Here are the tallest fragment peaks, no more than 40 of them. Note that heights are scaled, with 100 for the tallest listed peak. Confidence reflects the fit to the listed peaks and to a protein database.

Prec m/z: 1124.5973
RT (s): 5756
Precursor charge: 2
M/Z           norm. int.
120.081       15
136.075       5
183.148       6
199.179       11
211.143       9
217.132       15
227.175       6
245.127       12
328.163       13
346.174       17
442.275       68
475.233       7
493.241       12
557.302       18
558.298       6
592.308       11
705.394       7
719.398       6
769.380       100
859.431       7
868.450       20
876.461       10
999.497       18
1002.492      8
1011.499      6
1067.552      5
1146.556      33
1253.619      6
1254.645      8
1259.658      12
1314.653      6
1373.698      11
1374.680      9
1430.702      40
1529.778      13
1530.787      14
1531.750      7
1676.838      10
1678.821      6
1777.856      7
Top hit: LLPFTFVGNLFMVPDDPLGR - confident, 99%
Precursor mass error: +1.7 ppm | Explained intensity: 80% | Cleavages seen: 10 of 19 | Protein: Protein KHNYN (KHNYN, O15037) | Protein positions: 563-582 | Observed mass: 2247.180 Da
Ion assignments:
769.380 → y7
442.275 → y4
1430.702 → y13
1146.556 → y10
868.450 → y8
557.302 → y5
999.497 → y9
346.174 → internal-PFT
120.081 → imm. F
217.132 → internal-PF-CO
1530.787 → y14+i
328.163 → internal-PFT-H2O
1529.778 → y14
245.127 → internal-PF
493.241 → internal-PFTF
592.308 → internal-PFTFV
199.179 → a2
1676.838 → y15
211.143 → internal-LP
1002.492 → y18-H2O(2+)
475.233 → internal-FMVP
1011.499 → y18(2+)
227.175 → b2
183.148 → internal-LP-CO

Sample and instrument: The sample under study is from Homo sapiens. Sample conditions: extract: whole proteome; method: triplex SILAC (light/medium/heavy), basic reversed-phase fractionation, Q Exactive; silac mix: light lenalidomide 1 uM, medium lenalidomide 10 uM, heavy DMSO; fraction: 17. The protease used was trypsin. MS/MS fragmentation: HCD.